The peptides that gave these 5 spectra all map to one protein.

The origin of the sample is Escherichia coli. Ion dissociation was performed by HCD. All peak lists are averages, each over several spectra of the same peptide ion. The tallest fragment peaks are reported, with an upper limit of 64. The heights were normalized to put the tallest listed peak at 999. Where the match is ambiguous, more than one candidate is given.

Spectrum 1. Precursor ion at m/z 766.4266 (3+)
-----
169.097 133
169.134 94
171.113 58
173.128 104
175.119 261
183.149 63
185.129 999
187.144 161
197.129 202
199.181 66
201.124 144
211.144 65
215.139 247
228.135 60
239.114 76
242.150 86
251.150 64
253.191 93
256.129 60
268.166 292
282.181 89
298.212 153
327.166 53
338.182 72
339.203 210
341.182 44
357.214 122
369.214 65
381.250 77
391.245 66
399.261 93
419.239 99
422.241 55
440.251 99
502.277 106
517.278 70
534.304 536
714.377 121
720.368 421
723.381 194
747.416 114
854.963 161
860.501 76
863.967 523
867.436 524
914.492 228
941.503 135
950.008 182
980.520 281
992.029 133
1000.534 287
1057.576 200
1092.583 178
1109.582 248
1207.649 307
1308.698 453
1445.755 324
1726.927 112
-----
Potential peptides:
  IALTATPALHTVQIFGEPVYR | 0.99
Annotation: 175.119 y1, 338.182 y2, 534.304 y4, 720.368 y6, 867.436 y7, 980.520 y8, 1207.649 y10, 1308.698 y11, 1445.755 y12, 723.381 y12 2+, 1726.927 y15, 863.967 y15 2+, 914.492 y16 2+, 950.008 y17 2+, 1000.534 y18 2+, 185.129 b2, 298.212 b3, 399.261 b4, 419.239 y3-H2O, 517.278 y4-NH3, 714.377 y12-H2O 2+, 854.963 y15-H2O 2+, 941.503 y17-NH3 2+, 992.029 y18-NH3 2+, 381.250 b4-H2O, 169.097 int PA, 169.134 int PV-CO, 173.128 int TV-CO, 187.144 int LT-CO, 197.129 int PV, 201.124 int TV, 215.139 int LT, 228.135 int VQ, 239.114 int HT, 242.150 int QI, 251.150 int LH, 282.181 int PAL, 341.182 int ATPA, 357.214 int ALTA

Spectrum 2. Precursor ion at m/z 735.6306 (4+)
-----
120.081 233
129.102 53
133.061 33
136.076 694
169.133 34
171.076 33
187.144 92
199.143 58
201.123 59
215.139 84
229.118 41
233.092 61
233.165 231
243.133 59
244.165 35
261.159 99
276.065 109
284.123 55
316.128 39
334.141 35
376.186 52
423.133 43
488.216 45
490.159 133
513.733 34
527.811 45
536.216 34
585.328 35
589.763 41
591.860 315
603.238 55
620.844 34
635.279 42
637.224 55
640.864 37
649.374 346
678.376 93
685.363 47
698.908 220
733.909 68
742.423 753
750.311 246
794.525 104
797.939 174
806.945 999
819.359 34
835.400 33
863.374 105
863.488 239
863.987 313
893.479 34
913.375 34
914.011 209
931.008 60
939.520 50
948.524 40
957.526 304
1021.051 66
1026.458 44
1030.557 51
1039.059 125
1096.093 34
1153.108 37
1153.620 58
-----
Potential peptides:
  IFDC(cam)VDIYSTLESVDTMRPVVVRPK | 0.99
Annotation: 244.165 y2, 233.165 y6 3+, 794.525 y7, 591.860 y10 2+, 649.374 y11 2+, 698.908 y12 2+, 742.423 y13 2+, 806.945 y14 2+, 863.488 y15 2+, 914.011 y16 2+, 957.526 y17 2+, 1039.059 y18 2+, 1153.108 y20 2+, 261.159 b2, 376.186 b3, 536.216 b4, 635.279 b5, 750.311 b6, 1026.458 b8, 129.102 y1-H2O, 640.864 y11-NH3 2+, 733.909 y13-NH3 2+, 797.939 y14-H2O 2+, 948.524 y17-H2O 2+, 187.144 int TL-CO, 199.143 int VV, 201.123 int DI-CO, 215.139 int TL, 229.118 int DI, 233.092 int TM, 243.133 int LE, 276.065 int DC(cam), 423.133 int FDC(cam), 488.216 int C(cam)VDI, 490.159 int DC(cam)VD, 120.081 imm(F), 136.076 imm(Y), 863.987 y15 2+ isotope, 1153.620 y20 2+ isotope

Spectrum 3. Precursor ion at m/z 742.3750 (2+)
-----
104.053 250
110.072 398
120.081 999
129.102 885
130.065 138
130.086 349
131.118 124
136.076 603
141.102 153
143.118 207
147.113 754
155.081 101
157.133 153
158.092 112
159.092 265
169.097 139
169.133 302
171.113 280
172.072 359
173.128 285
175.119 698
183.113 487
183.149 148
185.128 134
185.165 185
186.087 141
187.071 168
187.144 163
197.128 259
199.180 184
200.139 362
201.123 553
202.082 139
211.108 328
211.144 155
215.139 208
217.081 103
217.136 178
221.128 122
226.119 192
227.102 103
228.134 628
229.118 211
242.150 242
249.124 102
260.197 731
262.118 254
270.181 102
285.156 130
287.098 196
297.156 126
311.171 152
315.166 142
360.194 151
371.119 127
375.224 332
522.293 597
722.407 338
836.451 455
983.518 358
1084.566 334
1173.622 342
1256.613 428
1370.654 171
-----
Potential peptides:
  INGDTFNSIFDIK | 0.99
Annotation: 147.113 y1, 260.197 y2, 375.224 y3, 522.293 y4, 722.407 y6, 836.451 y7, 983.518 y8, 1084.566 y9, 1256.613 y11, 1370.654 y12, 228.134 b2, 285.156 b3, 129.102 y1-H2O, 130.086 y1-NH3, 211.108 b2-NH3, 200.139 a2, 287.098 int NGD, 297.156 int NSI-H2O, 315.166 int NSI, 120.081 imm(F)

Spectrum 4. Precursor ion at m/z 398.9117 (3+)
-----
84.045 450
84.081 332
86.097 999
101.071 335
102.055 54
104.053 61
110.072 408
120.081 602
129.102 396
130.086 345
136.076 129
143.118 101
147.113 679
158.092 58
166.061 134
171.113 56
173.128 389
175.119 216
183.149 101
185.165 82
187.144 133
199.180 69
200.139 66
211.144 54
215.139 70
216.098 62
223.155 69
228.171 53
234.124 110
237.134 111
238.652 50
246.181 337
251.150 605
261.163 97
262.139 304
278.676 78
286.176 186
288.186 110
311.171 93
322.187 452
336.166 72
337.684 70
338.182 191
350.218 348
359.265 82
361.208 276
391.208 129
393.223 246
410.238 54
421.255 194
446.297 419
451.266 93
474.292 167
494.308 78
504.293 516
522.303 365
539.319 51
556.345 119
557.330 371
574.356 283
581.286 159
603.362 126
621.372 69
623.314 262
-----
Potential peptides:
  IHVATVQSLVK | 0.99
Annotation: 147.113 y1, 246.181 y2, 359.265 y3, 446.297 y4, 574.356 y5, 251.150 b2, 350.218 b3, 421.255 b4, 522.303 b5, 621.372 b6, 129.102 y1-H2O, 130.086 y1-NH3, 228.171 y2-H2O, 215.139 y4-NH3 2+, 556.345 y5-H2O, 557.330 y5-NH3, 278.676 y5-H2O 2+, 504.293 b5-H2O, 603.362 b6-H2O, 223.155 a2, 494.308 a5, 143.118 int VA-CO, 171.113 int VA, 216.098 int QS, 237.134 int HV, 84.045 imm(Q-NH3), 84.081 imm(K-NH3), 86.097 imm(L/I), 101.071 imm(Q), 110.072 imm(H)

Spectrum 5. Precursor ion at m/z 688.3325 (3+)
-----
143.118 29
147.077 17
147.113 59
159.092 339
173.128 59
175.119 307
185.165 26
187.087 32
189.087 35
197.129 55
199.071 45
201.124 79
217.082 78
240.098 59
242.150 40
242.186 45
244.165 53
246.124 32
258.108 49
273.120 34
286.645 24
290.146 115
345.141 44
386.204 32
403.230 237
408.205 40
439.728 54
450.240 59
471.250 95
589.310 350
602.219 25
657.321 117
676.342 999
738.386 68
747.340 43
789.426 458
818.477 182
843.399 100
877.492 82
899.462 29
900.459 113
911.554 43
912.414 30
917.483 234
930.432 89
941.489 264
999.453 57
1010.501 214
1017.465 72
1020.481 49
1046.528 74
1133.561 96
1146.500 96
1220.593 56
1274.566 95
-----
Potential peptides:
  IKGENDWSSEQLSWLDR | 0.99
Annotation: 175.119 y1, 290.146 y2, 403.230 y3, 589.310 y4, 676.342 y5, 789.426 y6, 917.483 y7, 1046.528 y8, 1133.561 y9, 1220.593 y10, 242.186 b2, 657.321 b6, 843.399 b7, 930.432 b8, 1017.465 b9, 1146.500 b10, 1274.566 b11, 273.120 y2-NH3, 386.204 y3-NH3, 286.645 y4-NH3 2+, 900.459 y7-NH3, 450.240 y7-H2O 2+, 912.414 b8-H2O, 999.453 b9-H2O, 173.128 int LS-CO, 189.087 int SE-CO, 199.071 int SE-H2O, 201.124 int LS, 217.082 int SE, 240.098 int EQ-H2O, 242.150 int QL, 258.108 int EQ, 345.141 int SEQ, 159.092 imm(W)

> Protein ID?
Type I restriction enzyme EcoKI endonuclease subunit (hsdR, P08956).

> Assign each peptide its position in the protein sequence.
INGDTFNSIFDIK (519-531), IHVATVQSLVK (544-554), IALTATPALHTVQIFGEPVYR (615-635), IFDCVDIYSTLESVDTMRPVVVRPK (841-865), IKGENDWSSEQLSWLDR (1100-1116).

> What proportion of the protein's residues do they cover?
87 of 1170 residues covered (7%).